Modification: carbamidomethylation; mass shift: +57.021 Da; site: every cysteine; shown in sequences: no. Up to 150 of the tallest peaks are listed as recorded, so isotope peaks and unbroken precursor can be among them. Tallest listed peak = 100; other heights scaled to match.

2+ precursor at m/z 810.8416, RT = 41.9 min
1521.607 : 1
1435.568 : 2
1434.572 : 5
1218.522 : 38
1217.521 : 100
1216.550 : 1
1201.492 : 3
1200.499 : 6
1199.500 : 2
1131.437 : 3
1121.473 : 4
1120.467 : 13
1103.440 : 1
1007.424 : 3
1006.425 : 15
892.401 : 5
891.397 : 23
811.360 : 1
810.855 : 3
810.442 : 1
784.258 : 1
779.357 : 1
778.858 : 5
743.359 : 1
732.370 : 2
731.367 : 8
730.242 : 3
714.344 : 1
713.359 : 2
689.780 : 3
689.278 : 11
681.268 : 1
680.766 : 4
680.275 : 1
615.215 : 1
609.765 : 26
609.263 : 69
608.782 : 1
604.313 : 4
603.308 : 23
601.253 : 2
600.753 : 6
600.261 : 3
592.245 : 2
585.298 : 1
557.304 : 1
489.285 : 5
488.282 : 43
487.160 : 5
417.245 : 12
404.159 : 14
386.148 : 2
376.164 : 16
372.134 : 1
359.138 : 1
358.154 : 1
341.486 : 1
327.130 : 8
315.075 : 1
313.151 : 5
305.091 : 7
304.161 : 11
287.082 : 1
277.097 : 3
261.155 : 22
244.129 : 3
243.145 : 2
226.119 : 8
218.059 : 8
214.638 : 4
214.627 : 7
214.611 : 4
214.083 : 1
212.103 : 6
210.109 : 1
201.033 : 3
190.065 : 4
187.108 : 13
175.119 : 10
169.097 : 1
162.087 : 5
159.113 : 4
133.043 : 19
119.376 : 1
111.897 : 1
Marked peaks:
175.119  y1 +R
304.161  y2 +E
417.245  y3 +I
488.282  y4 +A
603.308  y5 +N(+0.98)
731.367  y6 +Q
891.397  y7 +C
1006.425  y8 +D
1120.467  y9 +N
1217.521  y10 +P
609.263  y10^2
689.278  y11^2 +C
1434.572  y12 +G
1521.607  y13 +S
187.108  b2 +VS
244.129  b3 +G
404.159  b4 +C
585.298  y5-18
713.359  y6-18
714.344  y6-17
1103.440  y9-17
1199.500  y10-18
1200.499  y10-17
600.261  y10-18^2
600.753  y10-17^2
680.275  y11-18^2
680.766  y11-17^2
169.097  b2-18
226.119  b3-18
386.148  b4-18
159.113  a2
376.164  a4
190.065  int GC-28
212.103  int PN
218.059  int GC
287.082  int SGC-18
305.091  int SGC
327.130  int PND
372.134  int CPN
487.160  int CPND
615.215  int PNDCQ
730.242  int PNDCQN(+0.98)
133.043  immonium C(cam)
489.285  y4+i
601.253  y10-17^2+i
604.313  y5+i
609.765  y10^2+i
681.268  y11-17^2+i
689.780  y11^2+i
732.370  y6+i
892.401  y7+i
1007.424  y8+i
1121.473  y9+i
1201.492  y10-17+i
1218.522  y10+i
1435.568  y12+i
Peptide candidates:
  VSGCPNDCQN(+0.98)AIER (0.98)
Modified residues: deamidation on N10
Molecular formula: C62H101N21O26S2
Calculated monoisotopic mass: 1619.6668 Da
Precursor error: +1.1 ppm
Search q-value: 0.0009
Measured neutral mass: 1619.669 Da
Residues the ladder does not order: none

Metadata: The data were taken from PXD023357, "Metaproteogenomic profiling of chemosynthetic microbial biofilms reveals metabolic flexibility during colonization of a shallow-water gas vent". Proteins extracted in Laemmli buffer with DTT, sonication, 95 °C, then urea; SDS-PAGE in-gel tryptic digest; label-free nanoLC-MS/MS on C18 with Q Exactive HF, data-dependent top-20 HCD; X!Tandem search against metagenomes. Conditions of this sample: organism: microbial mat metagenome (Epsilon- and Gammaproteobacteria); material: filamentous microbial biofilm; setting: shallow-water marine gas vent, about 3 m depth; extract: total protein, Laemmli buffer and urea, in-gel trypsin digest; method: label-free nanoLC-MS/MS, C18, Q Exactive HF, data-dependent acquisition. The peptides result from digestion with trypsin.